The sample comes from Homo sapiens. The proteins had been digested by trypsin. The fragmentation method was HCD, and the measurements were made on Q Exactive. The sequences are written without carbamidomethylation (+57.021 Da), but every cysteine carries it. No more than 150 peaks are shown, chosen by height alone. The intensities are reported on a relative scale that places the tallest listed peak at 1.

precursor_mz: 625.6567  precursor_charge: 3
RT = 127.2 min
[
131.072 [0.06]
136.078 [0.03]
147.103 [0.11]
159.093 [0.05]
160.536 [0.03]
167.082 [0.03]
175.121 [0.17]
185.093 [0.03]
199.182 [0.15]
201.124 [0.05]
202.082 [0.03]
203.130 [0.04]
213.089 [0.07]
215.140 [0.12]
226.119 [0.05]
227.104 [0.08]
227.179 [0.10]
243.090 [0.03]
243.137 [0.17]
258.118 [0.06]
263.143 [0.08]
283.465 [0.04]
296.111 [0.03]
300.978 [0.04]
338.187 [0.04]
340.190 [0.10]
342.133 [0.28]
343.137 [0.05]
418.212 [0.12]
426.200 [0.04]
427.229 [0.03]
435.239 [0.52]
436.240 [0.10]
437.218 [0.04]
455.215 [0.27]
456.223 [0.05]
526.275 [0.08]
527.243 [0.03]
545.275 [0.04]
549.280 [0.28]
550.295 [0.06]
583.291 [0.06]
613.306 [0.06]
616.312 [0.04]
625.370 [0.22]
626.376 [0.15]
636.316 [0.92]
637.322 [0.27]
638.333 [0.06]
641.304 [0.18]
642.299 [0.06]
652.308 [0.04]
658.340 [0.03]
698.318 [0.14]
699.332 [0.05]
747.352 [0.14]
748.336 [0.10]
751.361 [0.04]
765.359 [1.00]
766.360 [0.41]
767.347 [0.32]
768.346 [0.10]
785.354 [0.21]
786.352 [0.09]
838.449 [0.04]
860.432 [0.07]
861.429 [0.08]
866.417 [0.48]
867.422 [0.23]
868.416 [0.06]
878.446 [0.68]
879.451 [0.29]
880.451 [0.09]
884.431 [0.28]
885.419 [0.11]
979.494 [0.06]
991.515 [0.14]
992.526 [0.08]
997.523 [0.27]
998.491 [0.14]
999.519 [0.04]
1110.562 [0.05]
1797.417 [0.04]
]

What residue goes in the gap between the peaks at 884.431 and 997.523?
Taking the difference yields 113.092, in agreement with leucine or isoleucine (L/I), residue mass 113.084.

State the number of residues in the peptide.
It contains 16 residues.

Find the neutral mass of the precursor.
Neutral mass = 3 × (m/z − 1.00728) = 1873.948 Da.

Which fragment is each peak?
  175.121 y1 +R
  338.187 y2 +Y
  435.239 y3 +P
  549.280 y4 +N
  636.316 y5 +S
  765.359 y6 +E
  878.446 y7 +L
  991.515 y8 +L
  213.089 b2 +DP
  342.133 b3 +E
  455.215 b4 +L
  641.304 b5 +W
  698.318 b6 +G
  785.354 b7 +S
  884.431 b8 +V
  997.523 b9 +L
  418.212 y3-NH3
  747.352 y6-H2O
  748.336 y6-NH3
  860.432 y7-H2O
  861.429 y7-NH3
  767.347 b7-H2O
  866.417 b8-H2O
  979.494 b9-H2O
  185.093 a2
  613.306 a5
  199.182 int LL-CO
  215.140 int EL-CO
  227.104 int PE
  227.179 int LL
  243.137 int EL
  340.190 int PEL
  526.275 int PELW
  583.291 int PELWG
  136.078 Imm-Y
  159.093 Imm-W
  343.137 b3 iso1
  436.240 y3 iso1
  456.223 b4 iso1
  637.322 y5 iso1
  766.360 y6 iso1
  768.346 b7-H2O iso1
  786.352 b7 iso1
  867.422 b8-H2O iso1
  879.451 y7 iso1
  880.451 y7 iso2
  992.526 y8 iso1

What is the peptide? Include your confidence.
* DPELWGSVLLESNPYR, probability 99%

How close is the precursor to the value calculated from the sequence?
Calculated m/z: 625.6476; error: +14.5 ppm.

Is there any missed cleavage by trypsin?
None present.

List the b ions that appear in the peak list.
b2, b3, b4, b5, b6, b7, b8 and b9.

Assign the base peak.
The ion y6 gives the peak at m/z 765.359; it corresponds to the last 6 residues (ESNPYR), charge 1+.